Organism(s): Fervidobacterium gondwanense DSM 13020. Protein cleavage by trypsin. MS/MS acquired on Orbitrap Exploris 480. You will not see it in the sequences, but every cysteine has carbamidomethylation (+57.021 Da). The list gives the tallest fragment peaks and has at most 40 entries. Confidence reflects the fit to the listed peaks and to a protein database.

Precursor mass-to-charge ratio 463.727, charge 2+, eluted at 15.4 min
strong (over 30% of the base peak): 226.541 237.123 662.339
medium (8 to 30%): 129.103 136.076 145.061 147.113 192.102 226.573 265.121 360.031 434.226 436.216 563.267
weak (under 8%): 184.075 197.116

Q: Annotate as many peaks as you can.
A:
- y1+ +K, 147.113
- y4+ +Q[Deamidated]SA, 434.226
- y5+ +E, 563.267
- y6+ +V, 662.339
- b2+ +TY, 265.121
- y1-H2O+, 129.103
- a2+, 237.123
- imm Y, 136.076

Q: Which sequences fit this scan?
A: TYVEQ[Deamidated]SAK (high, 95%)

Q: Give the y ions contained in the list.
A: y1, y4, y5 and y6.

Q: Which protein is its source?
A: Carbohydrate ABC transporter substrate-binding protein, CUT1 family (SAMN02745226_01350, A0A1M7SYG6), residues 268 to 275.